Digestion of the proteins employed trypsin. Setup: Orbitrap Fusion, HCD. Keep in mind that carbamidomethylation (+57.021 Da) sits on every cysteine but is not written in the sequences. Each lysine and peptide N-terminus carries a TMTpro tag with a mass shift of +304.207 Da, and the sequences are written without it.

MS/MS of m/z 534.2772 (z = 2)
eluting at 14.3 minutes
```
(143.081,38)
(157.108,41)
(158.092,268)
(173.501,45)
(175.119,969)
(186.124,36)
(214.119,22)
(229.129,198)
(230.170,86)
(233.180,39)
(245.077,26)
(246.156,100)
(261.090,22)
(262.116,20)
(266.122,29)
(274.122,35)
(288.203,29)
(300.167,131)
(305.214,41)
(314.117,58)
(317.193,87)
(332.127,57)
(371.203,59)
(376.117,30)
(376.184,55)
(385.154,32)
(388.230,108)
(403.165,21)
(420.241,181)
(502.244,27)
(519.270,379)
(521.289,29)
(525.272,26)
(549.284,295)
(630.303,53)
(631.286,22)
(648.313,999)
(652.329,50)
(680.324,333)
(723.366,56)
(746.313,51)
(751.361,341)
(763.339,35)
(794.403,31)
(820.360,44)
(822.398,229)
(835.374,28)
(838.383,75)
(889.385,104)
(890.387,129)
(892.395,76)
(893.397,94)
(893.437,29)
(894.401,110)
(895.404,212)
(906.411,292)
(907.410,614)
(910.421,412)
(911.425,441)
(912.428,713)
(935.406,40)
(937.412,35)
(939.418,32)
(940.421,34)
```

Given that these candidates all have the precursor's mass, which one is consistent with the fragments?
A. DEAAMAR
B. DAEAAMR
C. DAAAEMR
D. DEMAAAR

The answer is D. The number of matched b and y ions is 8 for A, 4 for B, 4 for C and 12 for D.

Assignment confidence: 0.99
Fragment matches:
175.12 y1
246.16 y2
317.19 y3
388.23 y4
519.27 y5
648.31 y6
420.24 b1
549.28 b2
680.32 b3
751.36 b4
822.40 b5
893.44 b6
157.11 y1-H2O
158.09 y1-NH3
229.13 y2-NH3
300.17 y3-NH3
371.20 y4-NH3
502.24 y5-NH3
630.30 y6-H2O
631.29 y6-NH3
521.29 a2
652.33 a3
723.37 a4
794.40 a5
525.27 precursor-H2O²⁺
143.08 AA internal
214.12 AAA internal
261.09 EM internal
274.12 MAA internal
314.12 EMA-H2O internal
332.13 EMA internal
403.17 EMAA internal
305.21 whole tag